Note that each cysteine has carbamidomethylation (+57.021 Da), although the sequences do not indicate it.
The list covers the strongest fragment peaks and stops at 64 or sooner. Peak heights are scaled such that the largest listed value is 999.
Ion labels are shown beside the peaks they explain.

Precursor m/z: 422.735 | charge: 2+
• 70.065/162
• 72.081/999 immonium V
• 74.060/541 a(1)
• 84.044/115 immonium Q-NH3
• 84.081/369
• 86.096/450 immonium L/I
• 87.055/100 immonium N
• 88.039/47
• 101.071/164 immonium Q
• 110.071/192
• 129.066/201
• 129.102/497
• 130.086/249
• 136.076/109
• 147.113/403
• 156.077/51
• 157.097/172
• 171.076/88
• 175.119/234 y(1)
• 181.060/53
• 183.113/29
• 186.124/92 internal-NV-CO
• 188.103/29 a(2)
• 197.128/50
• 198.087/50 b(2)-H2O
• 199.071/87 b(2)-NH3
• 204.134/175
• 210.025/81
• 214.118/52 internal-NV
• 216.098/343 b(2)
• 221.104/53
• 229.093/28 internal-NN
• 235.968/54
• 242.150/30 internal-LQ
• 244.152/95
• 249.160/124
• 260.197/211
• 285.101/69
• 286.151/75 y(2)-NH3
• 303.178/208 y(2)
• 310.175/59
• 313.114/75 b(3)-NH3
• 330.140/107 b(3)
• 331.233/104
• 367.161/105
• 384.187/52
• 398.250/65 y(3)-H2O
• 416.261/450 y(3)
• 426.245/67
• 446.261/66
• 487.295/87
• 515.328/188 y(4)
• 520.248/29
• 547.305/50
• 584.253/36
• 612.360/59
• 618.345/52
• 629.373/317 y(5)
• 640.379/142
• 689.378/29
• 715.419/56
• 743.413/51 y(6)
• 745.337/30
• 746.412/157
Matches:
1) TNNVLQR [confident]
Mods: none
Matched intensity: 51%
Bond coverage: 6 of 6
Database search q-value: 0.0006
Observed mass: 843.455 Da
Order not fixed by the main ion series: none

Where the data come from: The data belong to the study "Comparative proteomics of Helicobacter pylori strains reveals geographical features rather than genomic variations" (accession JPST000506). Conditions of this sample: organism: Helicobacter pylori. Proteolysis was carried out with trypsin.